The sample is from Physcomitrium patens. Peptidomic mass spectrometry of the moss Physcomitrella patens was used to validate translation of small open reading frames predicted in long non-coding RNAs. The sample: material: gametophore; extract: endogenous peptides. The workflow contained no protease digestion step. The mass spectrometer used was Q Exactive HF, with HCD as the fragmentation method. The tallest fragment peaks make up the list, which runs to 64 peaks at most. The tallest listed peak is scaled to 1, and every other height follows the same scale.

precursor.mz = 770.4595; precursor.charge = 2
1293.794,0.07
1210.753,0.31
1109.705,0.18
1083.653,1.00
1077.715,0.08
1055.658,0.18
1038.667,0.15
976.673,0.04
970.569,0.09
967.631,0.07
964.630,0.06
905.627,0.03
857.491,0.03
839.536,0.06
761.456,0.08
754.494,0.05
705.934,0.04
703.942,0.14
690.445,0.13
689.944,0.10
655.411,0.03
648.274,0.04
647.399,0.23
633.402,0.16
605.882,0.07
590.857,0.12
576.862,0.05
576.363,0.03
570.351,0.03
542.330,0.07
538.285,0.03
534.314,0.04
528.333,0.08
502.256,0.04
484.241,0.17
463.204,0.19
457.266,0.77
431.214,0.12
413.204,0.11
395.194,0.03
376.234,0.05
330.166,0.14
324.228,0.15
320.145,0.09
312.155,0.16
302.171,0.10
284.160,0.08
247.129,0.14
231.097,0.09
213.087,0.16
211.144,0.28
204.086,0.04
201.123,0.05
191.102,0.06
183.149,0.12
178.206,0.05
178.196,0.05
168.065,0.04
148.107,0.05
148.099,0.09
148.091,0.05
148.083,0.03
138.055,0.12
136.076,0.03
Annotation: 247.129 (y2 +LD), 457.266 (y4 +PL), 570.351 (y5 +I), 839.536 (y7 +RL), 967.631 (y8 +K), 1038.667 (y9 +A), 1109.705 (y10 +A), 1210.753 (y11 +T), 605.882 (y11(2+)), 655.411 (y12(2+) +V), 705.934 (y13(2+) +T), 231.097 (b2 +[Acetyl]-ST), 330.166 (b3 +V), 431.214 (b4 +T), 502.256 (b5 +A), 857.491 (b8 +AKR), 970.569 (b9 +L), 1083.653 (b10 +I), 542.330 (b10(2+)), 590.857 (b11(2+) +P), 1293.794 (b12 +L), 647.399 (b12(2+)), 703.942 (b13(2+) +L), 213.087 (b2-18), 312.155 (b3-18), 413.204 (b4-18), 484.241 (b5-18), 302.171 (a3), 1055.658 (a10), 761.456 (precursor-18(2+)), 183.149 (int IP-28), 201.123 (int TV), 211.144 (int IP), 324.228 (int LIP)
Top hit: [Acetyl]-STVTAAKRLIPLLD [0.99]
Molecular formula: C69H122N18O21; Calculated mass: 1538.9032 Da; Mass error: +0.8 ppm; Intensity explained: 74%; Cleavages seen: 13 of 13; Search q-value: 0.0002; Residues whose order the peaks leave open: none